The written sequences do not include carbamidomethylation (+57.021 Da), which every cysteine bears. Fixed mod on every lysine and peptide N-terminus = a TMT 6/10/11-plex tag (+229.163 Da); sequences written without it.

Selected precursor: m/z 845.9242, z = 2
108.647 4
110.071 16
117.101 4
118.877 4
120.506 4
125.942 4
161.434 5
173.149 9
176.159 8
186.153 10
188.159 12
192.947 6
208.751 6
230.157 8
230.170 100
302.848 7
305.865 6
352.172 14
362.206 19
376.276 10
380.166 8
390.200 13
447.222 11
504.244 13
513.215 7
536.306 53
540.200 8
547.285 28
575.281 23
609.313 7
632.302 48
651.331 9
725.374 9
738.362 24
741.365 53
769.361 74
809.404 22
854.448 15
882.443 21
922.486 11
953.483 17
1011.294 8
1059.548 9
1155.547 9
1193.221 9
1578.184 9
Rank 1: CGGAGHIASDCK, probability 99%
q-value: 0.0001
Neutral mass: 1689.834 Da
Residues the ladder does not order: none
Peaks accounted for: 230.17 [cleaved tag] | 769.36 [b6] | 741.37 [a6] | 536.31 [y2] | 632.30 [b5] | 547.29 [a4] | 738.36 [y4] | 575.28 [b4] | 809.40 [y5] | 882.44 [b7] | 362.21 [a1] | 953.48 [b8] | 110.07 [H immonium] | 854.45 [a7] | 390.20 [b1] | 504.24 [b3] | 447.22 [b2] | 922.49 [y6] | 376.28 [y1] | 651.33 [y3] | 1059.55 [y7] | 1155.55 [b10]

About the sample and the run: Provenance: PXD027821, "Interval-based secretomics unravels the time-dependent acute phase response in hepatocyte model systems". The sample derives from Homo sapiens. Recorded for this sample: material: secretome (cell culture supernatant). For digestion, trypsin was used. Data were collected on Q Exactive.